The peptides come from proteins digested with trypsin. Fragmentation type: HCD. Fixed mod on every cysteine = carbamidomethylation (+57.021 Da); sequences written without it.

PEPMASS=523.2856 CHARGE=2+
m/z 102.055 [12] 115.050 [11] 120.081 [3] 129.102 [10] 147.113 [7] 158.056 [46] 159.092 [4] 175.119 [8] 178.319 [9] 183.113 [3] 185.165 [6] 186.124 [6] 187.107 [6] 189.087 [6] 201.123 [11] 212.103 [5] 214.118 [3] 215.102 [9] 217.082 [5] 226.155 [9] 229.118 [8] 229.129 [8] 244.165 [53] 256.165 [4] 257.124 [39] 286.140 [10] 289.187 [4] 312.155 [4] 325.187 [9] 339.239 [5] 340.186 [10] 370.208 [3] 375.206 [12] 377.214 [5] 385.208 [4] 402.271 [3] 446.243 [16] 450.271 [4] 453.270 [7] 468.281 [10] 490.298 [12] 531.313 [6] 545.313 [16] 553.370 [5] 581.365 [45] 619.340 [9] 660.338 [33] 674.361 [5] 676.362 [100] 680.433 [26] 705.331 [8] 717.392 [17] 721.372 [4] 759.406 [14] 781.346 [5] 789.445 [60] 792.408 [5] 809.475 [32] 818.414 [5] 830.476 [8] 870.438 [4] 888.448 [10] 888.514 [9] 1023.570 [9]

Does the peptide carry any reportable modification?
Yes (carbamylation on the N-terminus).

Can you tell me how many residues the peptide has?
The peptide is 9 residues long.

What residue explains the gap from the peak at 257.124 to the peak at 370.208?
Observed difference: 113.084. Matching residue: leucine or isoleucine (L/I). Residue mass: 113.084.

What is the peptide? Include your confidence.
(carb)-NVIGEITTR
Certainty: high

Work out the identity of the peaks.
676.362 y6 | 789.445 y7 | 158.056 b1 | 257.124 b2 | 102.055 immonium E | 490.298 y4 | 888.514 y8 | 619.340 y5 | 175.119 y1 | 229.129 a2 | 377.214 y3 | 370.208 b3

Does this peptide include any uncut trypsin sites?
None were missed.

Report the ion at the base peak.
m/z: 676.362 | Ion: y6 | Description: the last 6 residues (GEITTR), charge 1+

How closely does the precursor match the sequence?
The calculated m/z comes out at 523.2855, for an error of +0.3 ppm.

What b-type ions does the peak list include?
b1, b2 and b3.